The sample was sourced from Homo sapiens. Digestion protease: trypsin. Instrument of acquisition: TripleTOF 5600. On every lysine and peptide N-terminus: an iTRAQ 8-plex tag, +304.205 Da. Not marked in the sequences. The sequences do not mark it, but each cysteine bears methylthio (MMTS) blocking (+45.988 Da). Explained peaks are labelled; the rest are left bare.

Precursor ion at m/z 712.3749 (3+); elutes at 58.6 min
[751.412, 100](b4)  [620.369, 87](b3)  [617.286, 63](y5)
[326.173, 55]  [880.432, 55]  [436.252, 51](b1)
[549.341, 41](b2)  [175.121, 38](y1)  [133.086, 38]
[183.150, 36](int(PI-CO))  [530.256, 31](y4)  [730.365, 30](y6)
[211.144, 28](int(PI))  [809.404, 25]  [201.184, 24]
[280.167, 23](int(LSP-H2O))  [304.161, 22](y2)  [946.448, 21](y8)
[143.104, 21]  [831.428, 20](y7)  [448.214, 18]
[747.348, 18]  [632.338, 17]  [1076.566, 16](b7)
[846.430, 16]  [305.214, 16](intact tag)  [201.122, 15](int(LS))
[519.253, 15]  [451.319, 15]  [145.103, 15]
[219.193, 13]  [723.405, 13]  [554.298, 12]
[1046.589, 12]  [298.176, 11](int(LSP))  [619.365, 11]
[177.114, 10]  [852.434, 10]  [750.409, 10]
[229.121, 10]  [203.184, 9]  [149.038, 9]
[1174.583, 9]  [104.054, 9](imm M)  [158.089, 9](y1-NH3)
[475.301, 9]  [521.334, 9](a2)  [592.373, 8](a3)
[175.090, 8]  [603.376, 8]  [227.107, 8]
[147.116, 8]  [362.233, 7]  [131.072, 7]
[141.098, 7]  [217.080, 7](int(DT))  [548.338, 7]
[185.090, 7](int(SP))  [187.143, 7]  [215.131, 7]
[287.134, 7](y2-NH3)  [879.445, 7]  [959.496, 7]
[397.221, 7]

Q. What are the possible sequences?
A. MLAMPIDLDTLSPEER
Probability: 99%
Close rivals: -